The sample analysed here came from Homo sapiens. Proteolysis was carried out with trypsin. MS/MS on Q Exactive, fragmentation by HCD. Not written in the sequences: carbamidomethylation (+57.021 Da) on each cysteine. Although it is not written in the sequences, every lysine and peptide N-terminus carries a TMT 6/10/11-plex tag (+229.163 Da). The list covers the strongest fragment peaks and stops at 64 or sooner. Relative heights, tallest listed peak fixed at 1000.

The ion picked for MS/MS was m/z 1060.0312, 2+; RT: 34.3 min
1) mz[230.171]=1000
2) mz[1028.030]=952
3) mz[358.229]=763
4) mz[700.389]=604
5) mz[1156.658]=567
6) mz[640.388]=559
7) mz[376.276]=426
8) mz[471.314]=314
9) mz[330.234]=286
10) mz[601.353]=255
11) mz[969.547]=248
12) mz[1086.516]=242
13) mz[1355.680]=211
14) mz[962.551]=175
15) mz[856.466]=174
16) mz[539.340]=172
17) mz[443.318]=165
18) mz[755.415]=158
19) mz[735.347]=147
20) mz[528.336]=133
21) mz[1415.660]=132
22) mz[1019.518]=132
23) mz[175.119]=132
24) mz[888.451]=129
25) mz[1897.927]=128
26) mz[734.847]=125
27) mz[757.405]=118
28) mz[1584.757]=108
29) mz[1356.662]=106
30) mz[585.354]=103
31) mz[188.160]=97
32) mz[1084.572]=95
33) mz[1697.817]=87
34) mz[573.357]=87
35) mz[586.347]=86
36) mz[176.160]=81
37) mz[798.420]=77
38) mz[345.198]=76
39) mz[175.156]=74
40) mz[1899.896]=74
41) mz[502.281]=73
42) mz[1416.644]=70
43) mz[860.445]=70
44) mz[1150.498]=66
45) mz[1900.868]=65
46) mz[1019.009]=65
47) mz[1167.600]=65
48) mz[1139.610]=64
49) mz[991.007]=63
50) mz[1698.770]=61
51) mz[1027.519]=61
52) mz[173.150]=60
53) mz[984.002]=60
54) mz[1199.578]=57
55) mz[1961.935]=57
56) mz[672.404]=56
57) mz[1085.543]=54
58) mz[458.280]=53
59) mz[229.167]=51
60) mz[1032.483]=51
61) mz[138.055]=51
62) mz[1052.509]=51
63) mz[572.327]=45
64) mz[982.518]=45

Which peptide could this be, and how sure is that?
QIGGDGMM(+15.99)DITDTYK
Chance of being right: 0.95

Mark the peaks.
376.276 y1, 539.340 y2, 640.388 y3, 755.415 y4, 856.466 y5, 969.547 y6, 1084.572 y7, 358.229 b1, 471.314 b2, 528.336 b3, 585.354 b4, 700.389 b5, 757.405 b6, 888.451 b7, 1355.680 y10-CH4SO, 1086.516 b9-CH4SO, 330.234 a1, 443.318 a2, 1028.030 precursor-CH4SO++, 230.171 whole tag

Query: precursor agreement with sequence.
Taking 1060.0262 as the calculated m/z, the error equals +4.7 ppm.

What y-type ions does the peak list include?
y1, y2, y3, y4, y5, y6 and y7.

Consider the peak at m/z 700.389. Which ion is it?
The identity of the m/z 700.389 peak is b5: the first 5 residues (QIGGD), charge 1+.

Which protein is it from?
Coagulation factor XIII A chain (F13A1, P00488), residues 469 to 483.